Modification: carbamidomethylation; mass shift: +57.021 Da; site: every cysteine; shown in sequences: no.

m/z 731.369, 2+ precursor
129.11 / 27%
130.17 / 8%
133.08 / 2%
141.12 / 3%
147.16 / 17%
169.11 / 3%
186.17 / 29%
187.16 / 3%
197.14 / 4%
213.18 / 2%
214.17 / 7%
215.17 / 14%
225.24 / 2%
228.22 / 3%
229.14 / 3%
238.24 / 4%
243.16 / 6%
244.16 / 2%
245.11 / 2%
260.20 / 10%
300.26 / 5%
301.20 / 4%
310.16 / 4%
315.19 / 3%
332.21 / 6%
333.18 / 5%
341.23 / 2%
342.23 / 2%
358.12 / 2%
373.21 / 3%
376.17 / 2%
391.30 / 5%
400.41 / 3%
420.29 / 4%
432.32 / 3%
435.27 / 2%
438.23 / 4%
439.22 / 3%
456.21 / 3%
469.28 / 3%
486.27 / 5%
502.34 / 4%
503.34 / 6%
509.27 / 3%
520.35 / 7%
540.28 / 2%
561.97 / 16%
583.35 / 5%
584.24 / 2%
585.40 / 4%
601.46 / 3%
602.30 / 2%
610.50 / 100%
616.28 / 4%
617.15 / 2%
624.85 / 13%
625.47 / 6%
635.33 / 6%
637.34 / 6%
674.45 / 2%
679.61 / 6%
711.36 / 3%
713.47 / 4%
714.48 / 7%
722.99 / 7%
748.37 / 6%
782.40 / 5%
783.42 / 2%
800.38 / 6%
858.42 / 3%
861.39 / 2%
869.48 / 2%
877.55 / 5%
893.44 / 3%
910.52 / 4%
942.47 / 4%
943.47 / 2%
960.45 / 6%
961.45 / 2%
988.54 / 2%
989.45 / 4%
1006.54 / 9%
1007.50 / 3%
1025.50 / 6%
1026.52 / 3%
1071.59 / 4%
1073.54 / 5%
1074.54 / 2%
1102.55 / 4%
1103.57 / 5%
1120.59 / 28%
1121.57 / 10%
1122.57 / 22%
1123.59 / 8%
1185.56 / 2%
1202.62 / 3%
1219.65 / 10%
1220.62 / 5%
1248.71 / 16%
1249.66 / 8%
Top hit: NVKNEEIDEMIK (0.99)
Modified residues: none
Theoretical neutral mass: 1460.7181 Da
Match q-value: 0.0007
Protein: Myosin regulatory light chain 2, ventricular/cardiac muscle isoform (MYL2, P10916)
Protein's organism: Homo sapiens
Precursor neutral mass: 1460.723 Da
Termini: one end was not made by the enzyme
Residues whose order the peaks leave open: N1-V2
Ion assignments:
129.11,y1-H2O
147.16,y1
186.17,a2
197.14,b2-NH3
214.17,b2
260.20,y2
391.30,y3
438.23,b4-H2O
502.34,y4-H2O
503.34,y4-NH3
520.35,y4
585.40,b5
624.85,y10++
635.33,y5
714.48,b6
748.37,y6
877.55,y7
942.47,b8
943.47,b8 isotope
988.54,y8-H2O
1006.54,y8
1007.50,y8 isotope
1071.59,b9
1102.55,y9-H2O
1103.57,y9-NH3
1120.59,y9
1121.57,y9 isotope
1185.56,b10-NH3
1202.62,b10
1248.71,y10
1249.66,y10 isotope

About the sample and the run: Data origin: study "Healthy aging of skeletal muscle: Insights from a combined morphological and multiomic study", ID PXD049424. Organism(s): Homo sapiens. Sample details: material: skeletal muscle biopsy; clinical group: healthy (no neuromuscular disorder); extract: whole tissue protein lysate, tryptic digest. Protein digestion was performed with trypsin. Instrument: Orbitrap Fusion Lumos (fragmentation by HCD). MS2 resolution: low (0.5 m/z tolerance).